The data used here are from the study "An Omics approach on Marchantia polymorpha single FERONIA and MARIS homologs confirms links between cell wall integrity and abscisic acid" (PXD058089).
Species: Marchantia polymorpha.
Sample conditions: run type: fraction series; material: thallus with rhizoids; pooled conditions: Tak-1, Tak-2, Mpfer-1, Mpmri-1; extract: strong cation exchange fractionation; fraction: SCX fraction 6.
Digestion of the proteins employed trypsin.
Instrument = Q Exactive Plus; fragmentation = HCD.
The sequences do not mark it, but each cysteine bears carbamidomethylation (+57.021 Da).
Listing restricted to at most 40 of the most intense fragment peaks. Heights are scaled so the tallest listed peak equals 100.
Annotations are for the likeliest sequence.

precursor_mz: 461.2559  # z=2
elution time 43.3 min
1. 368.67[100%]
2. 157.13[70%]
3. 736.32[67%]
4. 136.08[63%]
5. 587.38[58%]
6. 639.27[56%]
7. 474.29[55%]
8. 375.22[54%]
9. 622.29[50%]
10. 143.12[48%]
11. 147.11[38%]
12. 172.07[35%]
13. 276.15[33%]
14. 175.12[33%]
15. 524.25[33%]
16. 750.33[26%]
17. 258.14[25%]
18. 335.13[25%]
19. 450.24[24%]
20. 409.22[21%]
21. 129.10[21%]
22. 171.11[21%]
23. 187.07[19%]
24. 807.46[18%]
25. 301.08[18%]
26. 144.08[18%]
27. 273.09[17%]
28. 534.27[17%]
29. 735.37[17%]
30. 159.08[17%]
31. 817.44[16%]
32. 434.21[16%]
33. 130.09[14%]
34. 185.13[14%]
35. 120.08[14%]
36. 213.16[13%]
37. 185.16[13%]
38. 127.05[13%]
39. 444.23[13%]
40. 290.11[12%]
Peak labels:
m/z 129.10: y1-H2O
m/z 130.09: y1-NH3
m/z 136.08: immonium Y
m/z 144.08: a2
m/z 147.11: y1
m/z 172.07: b2
m/z 258.14: y2-H2O
m/z 276.15: y2
m/z 335.13: b3
m/z 375.22: y3
m/z 474.29: y4
m/z 587.38: y5
m/z 807.46: y7
What it could be:
- NGYLVVEK	99%
Mods: none
Formula: C42H68N10O13
Matched intensity: 37%
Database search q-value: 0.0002
Source protein: Fe2OG dioxygenase domain-containing protein (MARPO_0012s0126, A0A2R6XJD5)
Neutral mass: 920.497 Da
Order not fixed by the main ion series: none